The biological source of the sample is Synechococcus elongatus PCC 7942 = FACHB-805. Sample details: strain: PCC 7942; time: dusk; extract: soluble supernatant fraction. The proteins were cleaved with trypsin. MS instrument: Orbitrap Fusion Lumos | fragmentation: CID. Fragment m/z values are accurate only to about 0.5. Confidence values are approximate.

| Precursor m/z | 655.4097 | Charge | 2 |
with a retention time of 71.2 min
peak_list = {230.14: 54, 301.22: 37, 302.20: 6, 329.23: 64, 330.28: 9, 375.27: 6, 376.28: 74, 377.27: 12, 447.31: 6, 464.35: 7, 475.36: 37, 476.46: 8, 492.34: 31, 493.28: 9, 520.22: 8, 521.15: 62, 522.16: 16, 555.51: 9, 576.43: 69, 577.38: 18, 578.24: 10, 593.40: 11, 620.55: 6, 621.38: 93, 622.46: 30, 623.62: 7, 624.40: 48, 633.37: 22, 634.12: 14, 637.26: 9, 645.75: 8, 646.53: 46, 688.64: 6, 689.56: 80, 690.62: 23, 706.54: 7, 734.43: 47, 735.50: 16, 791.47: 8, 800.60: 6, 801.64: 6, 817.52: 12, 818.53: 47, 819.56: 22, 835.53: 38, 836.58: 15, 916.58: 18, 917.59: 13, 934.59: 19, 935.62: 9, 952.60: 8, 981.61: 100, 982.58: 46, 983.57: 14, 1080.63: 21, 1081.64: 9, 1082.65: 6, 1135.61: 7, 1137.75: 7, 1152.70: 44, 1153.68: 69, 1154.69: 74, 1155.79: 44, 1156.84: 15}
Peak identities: {"301.22": "a1", "329.23": "b1", "376.28": "y1", "377.27": "y1 isotope", "464.35": "a2", "475.36": "y2", "476.46": "y2 isotope", "492.34": "b2", "493.28": "b2 isotope", "576.43": "y3", "577.38": "y3 isotope", "593.40": "a3", "621.38": "b3", "622.46": "b3 isotope", "646.53": "precursor-H2O++", "689.56": "y4", "690.62": "y4 isotope", "706.54": "a4", "734.43": "b4", "735.50": "b4 isotope", "800.60": "y5-H2O", "817.52": "b5-H2O", "818.53": "y5", "819.56": "y5 isotope", "835.53": "b5", "836.58": "b5 isotope", "916.58": "b6-H2O", "917.59": "b6-H2O isotope", "934.59": "b6", "935.62": "b6 isotope", "981.61": "y6", "982.58": "y6 isotope"}
Proposed sequence: (tmt)-VYELTVK(tmt), 0.99
Mods: a TMT 6/10/11-plex tag on the N-terminus and a TMT 6/10/11-plex tag on K7; Elemental formula: C56[13C]8H106N10[15N]2O16; Matched intensity: 62%; Bonds covered: 6 of 6; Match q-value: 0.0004; Protein: Malate dehydrogenase (Oxaloacetate decarboxylating) (Synpcc7942_1297, Q31NP2); Location: 134-140; Taxon: Synechococcus elongatus